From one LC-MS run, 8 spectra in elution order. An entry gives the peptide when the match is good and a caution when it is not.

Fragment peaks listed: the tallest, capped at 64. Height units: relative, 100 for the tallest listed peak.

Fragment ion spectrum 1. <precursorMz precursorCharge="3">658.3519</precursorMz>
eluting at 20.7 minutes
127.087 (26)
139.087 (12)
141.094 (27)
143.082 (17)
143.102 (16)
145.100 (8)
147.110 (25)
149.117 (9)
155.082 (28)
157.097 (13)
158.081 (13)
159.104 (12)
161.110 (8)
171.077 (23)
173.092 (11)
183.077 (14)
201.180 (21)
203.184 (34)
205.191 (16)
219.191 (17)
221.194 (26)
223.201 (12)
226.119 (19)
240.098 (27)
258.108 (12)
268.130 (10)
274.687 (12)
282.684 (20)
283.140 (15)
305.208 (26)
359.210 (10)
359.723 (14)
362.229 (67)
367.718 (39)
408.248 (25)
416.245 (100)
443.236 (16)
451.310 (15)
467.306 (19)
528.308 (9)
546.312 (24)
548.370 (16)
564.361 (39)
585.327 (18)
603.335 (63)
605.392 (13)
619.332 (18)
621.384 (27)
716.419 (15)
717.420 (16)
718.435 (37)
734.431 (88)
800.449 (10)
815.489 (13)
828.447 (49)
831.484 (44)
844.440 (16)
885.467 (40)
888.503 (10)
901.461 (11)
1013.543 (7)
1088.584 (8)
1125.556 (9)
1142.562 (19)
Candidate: [iTRAQ8plex]-GPSGPQGP[Oxidation]SGPP[Oxidation]GP[Oxidation]K[iTRAQ8plex]
Match confidence: moderate
Fragment matches:
416.245 y5^2
734.431 y4
362.229 b1
603.335 b4
828.447 b6
831.484 y5
885.467 b7
564.361 y2
367.718 y4^2
155.082 GP internal
240.098 GP[Oxidation]S-18 internal
621.384 y3
127.087 GP-28 internal
305.208 whole tag
546.312 b3
171.077 GP[Oxidation] internal
282.684 y2^2
226.119 PQ internal
1142.562 b10
585.327 b4-18
143.082 GP[Oxidation]-28 internal
283.140 GPQ internal
451.310 y1
716.419 y4-18
258.108 GP[Oxidation]S internal
800.449 a6
888.503 y6
359.210 y4-17^2
528.308 b3-18
1088.584 y8

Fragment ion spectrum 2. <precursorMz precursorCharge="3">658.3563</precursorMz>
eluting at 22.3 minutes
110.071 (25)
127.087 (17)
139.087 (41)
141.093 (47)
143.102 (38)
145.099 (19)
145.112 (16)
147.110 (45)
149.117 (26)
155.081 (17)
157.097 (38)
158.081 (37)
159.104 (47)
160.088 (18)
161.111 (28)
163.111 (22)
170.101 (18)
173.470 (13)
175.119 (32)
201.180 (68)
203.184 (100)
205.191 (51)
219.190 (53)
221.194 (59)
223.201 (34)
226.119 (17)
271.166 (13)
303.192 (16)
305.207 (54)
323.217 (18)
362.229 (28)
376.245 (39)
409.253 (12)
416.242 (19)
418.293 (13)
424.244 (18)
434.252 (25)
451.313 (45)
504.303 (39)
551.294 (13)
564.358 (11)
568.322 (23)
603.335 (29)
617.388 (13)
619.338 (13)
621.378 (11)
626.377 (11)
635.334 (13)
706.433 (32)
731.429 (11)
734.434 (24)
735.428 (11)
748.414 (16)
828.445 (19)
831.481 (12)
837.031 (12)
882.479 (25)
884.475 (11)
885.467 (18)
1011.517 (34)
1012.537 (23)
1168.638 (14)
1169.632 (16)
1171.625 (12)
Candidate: [iTRAQ8plex]-GPSGPQGP[Oxidation]SGPP[Oxidation]GP[Oxidation]K[iTRAQ8plex]
Match confidence: very low
Fragment matches:
305.207 whole tag
451.313 y1
603.335 b4
362.229 b1
734.434 y4
828.445 b6
416.242 y5^2
885.467 b7
831.481 y5
564.358 y2
621.378 y3

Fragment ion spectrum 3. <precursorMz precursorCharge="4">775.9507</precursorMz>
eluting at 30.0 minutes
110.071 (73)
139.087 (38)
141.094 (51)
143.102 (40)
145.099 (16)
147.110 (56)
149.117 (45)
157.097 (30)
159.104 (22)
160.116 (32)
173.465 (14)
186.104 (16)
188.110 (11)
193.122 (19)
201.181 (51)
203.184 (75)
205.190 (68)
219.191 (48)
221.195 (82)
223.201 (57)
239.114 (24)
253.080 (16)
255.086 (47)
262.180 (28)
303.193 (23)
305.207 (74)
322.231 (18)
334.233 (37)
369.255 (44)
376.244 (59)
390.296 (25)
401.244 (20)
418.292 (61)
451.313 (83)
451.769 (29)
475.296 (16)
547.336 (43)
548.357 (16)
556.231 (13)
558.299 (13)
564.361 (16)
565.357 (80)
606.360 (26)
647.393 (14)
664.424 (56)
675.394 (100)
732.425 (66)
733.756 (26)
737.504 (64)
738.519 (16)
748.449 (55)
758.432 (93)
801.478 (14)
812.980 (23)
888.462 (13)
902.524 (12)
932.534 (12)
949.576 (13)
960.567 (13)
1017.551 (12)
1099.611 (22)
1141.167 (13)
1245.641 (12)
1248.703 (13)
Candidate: [iTRAQ8plex]-K[iTRAQ8plex]PDNK[iTRAQ8plex]EPVVYDTHVNK[iTRAQ8plex] at M+1
Match confidence: very high
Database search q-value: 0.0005; Order not fixed by the main ion series: P2-D3, N4-K5, P7-V9
Fragment matches:
451.313 y1
565.357 y2
305.207 whole tag
110.071 imm(H)
737.504 b1
664.424 y3
748.449 b5^2
369.255 b1^2
451.769 y5^2
812.980 b6^2
1099.611 b11^2
401.244 y4^2
475.296 b3^2
647.393 y3-17
801.478 y4
949.576 b3
960.567 b9^2
888.462 PDNK[iTRAQ8plex]E internal
1017.551 y6
902.524 y5

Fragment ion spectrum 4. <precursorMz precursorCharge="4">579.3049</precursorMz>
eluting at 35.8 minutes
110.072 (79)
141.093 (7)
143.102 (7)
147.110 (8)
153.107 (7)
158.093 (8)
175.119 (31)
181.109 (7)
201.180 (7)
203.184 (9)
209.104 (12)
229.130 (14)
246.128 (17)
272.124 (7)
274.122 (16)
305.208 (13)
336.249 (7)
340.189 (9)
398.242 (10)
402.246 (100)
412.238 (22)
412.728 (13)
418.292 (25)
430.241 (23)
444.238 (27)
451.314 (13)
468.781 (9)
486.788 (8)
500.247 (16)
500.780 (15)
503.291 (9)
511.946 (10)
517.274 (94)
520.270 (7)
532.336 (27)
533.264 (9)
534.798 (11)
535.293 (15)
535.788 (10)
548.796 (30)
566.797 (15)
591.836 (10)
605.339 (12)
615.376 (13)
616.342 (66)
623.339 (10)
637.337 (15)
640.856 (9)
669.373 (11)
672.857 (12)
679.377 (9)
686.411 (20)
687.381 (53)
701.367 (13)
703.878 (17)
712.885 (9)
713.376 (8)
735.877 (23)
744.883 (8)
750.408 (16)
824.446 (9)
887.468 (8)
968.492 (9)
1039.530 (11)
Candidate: [iTRAQ8plex]-INM[Oxidation]AHLC[Carbamidomethyl]IAGSHAVN[Deamidated]GVAR at M+2
Match confidence: high
Order not fixed by the main ion series: C7-I8, G16-A18
Fragment matches:
402.246 y4
517.274 y5
110.072 imm(H)
616.342 y6
687.381 y7
175.119 y1
532.336 b2
444.238 b5^2
418.292 b1
735.877 b11-18^2
686.411 b4-64
246.128 LC[Carbamidomethyl]-28 internal
750.408 b4
274.122 LC[Carbamidomethyl] internal
500.247 y5-17
637.337 b8^2
500.780 b6^2
229.130 y2-17
412.728 y8^2
701.367 b10^2
615.376 b3-64
672.857 b9^2
209.104 AH internal
1039.530 y11
679.377 b3
968.492 y10
824.446 y8
887.468 b5
744.883 b11^2
158.093 y1-17
713.376 y14^2
272.124 VN[Deamidated]G internal
181.109 AH-28 internal
520.270 y11^2

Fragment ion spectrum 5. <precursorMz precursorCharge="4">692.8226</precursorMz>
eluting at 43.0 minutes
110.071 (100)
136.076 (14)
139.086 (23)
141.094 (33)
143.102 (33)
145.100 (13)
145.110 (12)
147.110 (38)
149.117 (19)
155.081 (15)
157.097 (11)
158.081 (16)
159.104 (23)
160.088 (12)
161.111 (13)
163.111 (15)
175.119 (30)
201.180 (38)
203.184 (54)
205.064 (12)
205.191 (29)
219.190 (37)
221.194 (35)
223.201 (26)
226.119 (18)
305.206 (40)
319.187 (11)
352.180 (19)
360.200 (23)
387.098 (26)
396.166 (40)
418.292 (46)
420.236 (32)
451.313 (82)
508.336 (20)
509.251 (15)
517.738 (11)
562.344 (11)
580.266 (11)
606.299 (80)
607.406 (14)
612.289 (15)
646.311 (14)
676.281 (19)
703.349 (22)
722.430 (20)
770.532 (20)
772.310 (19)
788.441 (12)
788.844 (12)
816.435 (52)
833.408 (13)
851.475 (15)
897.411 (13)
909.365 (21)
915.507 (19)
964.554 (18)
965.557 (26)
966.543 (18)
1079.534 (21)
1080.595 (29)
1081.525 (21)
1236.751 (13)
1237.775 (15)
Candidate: [iTRAQ8plex]-DADPLVMGAP[Oxidation]GAPMDVHC[Carbamidomethyl]HDANR at M+2
Match confidence: low
Not ruled out: [iTRAQ8plex]-DADPLVM[Oxidation]GAPGAPMDVHC[Carbamidomethyl]HDANR at M+2, low
Fragment matches for the first candidate:
110.071 imm(H)
606.299 b3
816.435 b5
420.236 b1
175.119 y1
360.200 y3
703.349 b4
909.365 y7
772.310 y6
676.281 y11^2
915.507 b6
226.119 GAP internal
612.289 y5
788.441 a5

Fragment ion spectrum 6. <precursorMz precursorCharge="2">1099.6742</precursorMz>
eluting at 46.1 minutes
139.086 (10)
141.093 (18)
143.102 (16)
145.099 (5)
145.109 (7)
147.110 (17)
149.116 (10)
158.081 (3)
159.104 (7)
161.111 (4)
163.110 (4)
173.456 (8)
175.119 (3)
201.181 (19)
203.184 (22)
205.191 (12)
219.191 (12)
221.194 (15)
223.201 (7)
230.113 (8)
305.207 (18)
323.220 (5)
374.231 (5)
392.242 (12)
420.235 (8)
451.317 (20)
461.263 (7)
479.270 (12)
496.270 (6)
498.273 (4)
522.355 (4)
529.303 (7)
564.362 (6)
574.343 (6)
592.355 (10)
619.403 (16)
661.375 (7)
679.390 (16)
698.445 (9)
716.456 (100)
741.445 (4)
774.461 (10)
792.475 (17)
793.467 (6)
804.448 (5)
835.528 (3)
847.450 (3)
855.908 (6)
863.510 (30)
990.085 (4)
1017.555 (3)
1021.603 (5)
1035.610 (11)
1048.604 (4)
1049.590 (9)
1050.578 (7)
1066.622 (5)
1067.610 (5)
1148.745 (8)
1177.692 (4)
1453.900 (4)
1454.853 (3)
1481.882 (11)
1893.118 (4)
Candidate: [iTRAQ8plex]-SSISLAWK[iTRAQ8plex]PPAK[iTRAQ8plex] at M+1
Match confidence: very high
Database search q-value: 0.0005; Order not fixed by the main ion series: none
Fragment matches:
716.456 y4
863.510 b6
451.317 y1
792.475 b5
679.390 b4
619.403 y3
479.270 b2
392.242 b1
1481.882 b8
774.461 b5-18
592.355 b3
1049.590 b7
698.445 y4-18
1148.745 y5
461.263 b2-18
661.375 b4-18
564.362 a3
574.343 b3-18
522.355 y2
741.445 b8^2

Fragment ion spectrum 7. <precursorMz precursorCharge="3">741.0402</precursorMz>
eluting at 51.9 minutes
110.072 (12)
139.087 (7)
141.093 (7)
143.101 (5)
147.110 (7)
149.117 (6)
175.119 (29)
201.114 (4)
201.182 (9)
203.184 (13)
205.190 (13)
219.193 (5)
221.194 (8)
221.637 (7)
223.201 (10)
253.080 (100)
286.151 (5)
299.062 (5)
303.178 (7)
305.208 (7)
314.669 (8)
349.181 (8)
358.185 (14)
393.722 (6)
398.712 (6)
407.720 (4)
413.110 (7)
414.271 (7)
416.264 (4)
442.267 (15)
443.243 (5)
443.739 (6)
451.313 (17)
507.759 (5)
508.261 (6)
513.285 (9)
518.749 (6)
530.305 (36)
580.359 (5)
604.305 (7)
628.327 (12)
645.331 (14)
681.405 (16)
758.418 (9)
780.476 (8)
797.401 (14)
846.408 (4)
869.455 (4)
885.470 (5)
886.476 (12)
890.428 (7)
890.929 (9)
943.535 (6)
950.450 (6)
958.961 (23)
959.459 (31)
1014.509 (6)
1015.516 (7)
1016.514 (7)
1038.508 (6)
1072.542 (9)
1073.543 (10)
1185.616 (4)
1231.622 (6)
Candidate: [iTRAQ8plex]-HADSVAELGEQIDNLQR and a sodium ion in place of a proton (+21.982 Da), position not fixed by the fragments
Match confidence: high
Fragment matches:
530.305 y4
175.119 y1
442.267 b1
358.185 b4^2
797.401 y14^2
645.331 y5
110.072 imm(H)
886.476 y7
628.327 b3
1073.543 y9 isotope
513.285 y4-17
890.929 y16^2 isotope
1072.542 y9
758.418 y6
314.669 b3^2
349.181 b4-18^2
890.428 y16^2
414.271 a1
1016.514 y8 isotope
303.178 y2
1015.516 y8
221.637 b1^2
518.749 b7^2
398.712 b5-18^2
443.739 y7^2
508.261 y8^2
286.151 y2-17
885.470 b6
443.243 b6^2
1185.616 y10
846.408 b13^2
416.264 y3
407.720 b5^2
869.455 y7-17

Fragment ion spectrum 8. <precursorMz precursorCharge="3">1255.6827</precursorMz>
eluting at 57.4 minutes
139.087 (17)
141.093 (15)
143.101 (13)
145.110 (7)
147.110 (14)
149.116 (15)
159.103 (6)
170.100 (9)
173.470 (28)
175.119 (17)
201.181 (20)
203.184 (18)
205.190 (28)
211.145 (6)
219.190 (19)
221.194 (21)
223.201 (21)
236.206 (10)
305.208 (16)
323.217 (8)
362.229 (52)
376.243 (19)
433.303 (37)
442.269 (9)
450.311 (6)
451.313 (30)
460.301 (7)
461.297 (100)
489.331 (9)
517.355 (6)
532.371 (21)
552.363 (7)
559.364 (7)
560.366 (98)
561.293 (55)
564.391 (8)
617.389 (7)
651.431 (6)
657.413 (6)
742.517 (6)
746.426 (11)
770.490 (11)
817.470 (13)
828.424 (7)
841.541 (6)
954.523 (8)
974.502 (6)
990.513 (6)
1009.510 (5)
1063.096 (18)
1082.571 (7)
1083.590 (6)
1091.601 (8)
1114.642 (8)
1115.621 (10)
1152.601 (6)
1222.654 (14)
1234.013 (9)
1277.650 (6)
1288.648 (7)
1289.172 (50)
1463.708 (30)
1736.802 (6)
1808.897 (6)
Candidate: [iTRAQ8plex]-ALQEAHQQTLDDLQAEEDK[iTRAQ8plex]VNTLNK[iTRAQ8plex] at M+1
Match confidence: moderate
Fragment matches:
433.303 y1-18
451.313 y1
376.243 b1
305.208 whole tag
817.470 b5
746.426 b4
489.331 b2
954.523 b6
617.389 b3
1082.571 b7

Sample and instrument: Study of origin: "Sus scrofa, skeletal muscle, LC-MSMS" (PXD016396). The origin of the sample is Sus scrofa domesticus. The sample: run type: fraction series; strain: Duroc x Landrace x Large White crossbred; material: longissimus dorsi skeletal muscle; multiplexed diets: control (1.31% lysine), lysine deficiency (0.83% lysine), lysine rescue, pooled reference; fraction: 10. The proteins were cleaved with trypsin. Measured on Orbitrap Fusion (HCD).